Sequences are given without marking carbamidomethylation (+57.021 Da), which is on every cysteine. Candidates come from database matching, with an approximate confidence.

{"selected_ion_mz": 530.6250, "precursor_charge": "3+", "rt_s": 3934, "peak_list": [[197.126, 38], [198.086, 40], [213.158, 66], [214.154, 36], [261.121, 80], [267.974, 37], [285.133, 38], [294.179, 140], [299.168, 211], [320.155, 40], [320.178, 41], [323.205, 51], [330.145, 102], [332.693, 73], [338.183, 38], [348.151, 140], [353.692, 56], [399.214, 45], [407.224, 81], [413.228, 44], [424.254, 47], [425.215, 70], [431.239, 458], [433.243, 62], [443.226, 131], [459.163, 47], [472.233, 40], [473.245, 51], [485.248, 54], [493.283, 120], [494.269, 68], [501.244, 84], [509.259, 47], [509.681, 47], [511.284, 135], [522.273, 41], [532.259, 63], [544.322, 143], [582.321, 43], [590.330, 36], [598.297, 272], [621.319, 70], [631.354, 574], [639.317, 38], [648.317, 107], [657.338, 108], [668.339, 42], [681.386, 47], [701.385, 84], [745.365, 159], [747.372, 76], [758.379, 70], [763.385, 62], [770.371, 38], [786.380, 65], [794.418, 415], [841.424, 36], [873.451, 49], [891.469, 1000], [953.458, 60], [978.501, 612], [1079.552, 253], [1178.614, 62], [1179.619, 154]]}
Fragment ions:
  891.469 y7
  978.501 y8
  631.354 y5
  431.239 y3
  794.418 y6
  598.297 int PYSIH
  1079.552 y9
  299.168 b3
  745.365 int PYSIHF
  544.322 y4
  294.179 y2
  348.151 int SPY
  330.145 int SPY-H2O
  501.244 int YSIH
  261.121 int PY
  213.158 int IV
  1178.614 y10
  485.248 int SIHF
  873.451 y7-H2O
  681.386 b7-H2O
  413.228 y3-H2O
  285.133 int HF
  338.183 int SIH
Matches: {"GIQIVTSPYSIHFK": "99%"}
Chemical formula: C75H116N18O20 | Intensity explained: 66% | Precursor neutral mass: 1588.853 Da | Order not shown by the fragments: G1-Q3, F13-K14

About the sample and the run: Proteins were proteolysed with trypsin. Spectrometer: timsTOF Pro.